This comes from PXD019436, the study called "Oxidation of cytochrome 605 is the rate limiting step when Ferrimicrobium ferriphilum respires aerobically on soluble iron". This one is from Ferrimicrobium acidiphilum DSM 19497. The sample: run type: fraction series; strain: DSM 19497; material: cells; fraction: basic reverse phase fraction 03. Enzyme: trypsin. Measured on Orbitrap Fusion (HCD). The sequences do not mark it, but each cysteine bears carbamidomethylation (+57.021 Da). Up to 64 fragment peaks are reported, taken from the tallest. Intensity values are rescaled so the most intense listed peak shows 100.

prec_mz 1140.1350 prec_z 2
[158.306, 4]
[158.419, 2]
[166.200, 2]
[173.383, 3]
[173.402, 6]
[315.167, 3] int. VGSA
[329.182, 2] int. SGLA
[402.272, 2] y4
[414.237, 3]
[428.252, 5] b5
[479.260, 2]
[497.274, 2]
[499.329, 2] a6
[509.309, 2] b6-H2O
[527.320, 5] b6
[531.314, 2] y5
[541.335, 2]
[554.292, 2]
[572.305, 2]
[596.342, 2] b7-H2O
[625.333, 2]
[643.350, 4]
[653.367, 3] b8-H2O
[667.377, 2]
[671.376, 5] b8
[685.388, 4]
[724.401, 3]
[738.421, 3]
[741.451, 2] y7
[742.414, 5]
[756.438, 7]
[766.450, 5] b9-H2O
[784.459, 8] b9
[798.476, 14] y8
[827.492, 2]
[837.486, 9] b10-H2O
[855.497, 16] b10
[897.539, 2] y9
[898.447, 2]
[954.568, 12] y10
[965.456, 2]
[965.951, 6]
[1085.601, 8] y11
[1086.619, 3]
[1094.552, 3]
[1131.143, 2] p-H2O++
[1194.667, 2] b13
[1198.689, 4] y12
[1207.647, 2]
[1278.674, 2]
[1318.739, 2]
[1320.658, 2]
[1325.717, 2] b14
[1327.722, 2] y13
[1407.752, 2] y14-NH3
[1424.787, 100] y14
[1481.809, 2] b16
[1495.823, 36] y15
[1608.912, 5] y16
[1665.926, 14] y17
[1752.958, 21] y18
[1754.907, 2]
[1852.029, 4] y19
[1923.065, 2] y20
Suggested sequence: IVGSAVSGLAPEIMGVGPIEAIAK [0.99]
Chemical formula: C102H175N25O31S
Calculated mass: 2278.2607 Da
Precursor error: -2.3 ppm
Cleavages seen: 16 of 23
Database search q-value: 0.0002
Neutral mass: 2278.255 Da
Order not fixed by the main ion series: I1-S4, P18-I19, A21-K24